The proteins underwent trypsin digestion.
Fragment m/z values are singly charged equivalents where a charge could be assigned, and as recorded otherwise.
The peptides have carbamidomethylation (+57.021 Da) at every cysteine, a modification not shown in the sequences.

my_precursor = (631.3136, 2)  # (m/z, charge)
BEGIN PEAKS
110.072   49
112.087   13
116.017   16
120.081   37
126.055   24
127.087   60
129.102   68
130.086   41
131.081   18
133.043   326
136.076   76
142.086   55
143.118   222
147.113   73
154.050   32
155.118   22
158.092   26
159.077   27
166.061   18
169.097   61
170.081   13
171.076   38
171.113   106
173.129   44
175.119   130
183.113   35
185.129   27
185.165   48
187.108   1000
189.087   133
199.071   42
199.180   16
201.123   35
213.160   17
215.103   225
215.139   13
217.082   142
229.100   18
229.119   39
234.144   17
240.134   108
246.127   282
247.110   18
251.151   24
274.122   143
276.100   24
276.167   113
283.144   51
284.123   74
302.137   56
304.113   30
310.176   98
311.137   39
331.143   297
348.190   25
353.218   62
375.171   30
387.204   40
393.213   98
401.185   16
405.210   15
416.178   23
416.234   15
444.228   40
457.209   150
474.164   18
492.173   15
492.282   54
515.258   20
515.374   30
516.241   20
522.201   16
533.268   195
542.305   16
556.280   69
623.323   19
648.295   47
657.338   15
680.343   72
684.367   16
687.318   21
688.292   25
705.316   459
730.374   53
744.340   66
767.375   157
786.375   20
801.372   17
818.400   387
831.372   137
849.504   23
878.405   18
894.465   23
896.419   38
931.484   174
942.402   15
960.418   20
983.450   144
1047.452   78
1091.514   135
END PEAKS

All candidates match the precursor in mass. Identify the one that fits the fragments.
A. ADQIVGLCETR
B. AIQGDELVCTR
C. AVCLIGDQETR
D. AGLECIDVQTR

Select C (AVCLIGDQETR). For the b and y ions, the match counts are 3 for A, 3 for B, 12 for C and 2 for D.

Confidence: almost certain, 99%
Assignments:
y1 +R	175.119
y2 +T	276.167
y3 +E	405.210
y4 +Q	533.268
y5 +D	648.295
y6 +G	705.316
y7 +I	818.400
y8 +L	931.484
y9 +C	1091.514
b2 +AV	171.113
b3 +C	331.143
b4 +L	444.228
y1-NH3	158.092
y4-H2O	515.258
y4-NH3	516.241
y6-NH3	688.292
y7-NH3	801.372
a2	143.118
a4	416.234
int(CLI)	387.204
imm(R-NH3)	112.087
imm(C(cam))	133.043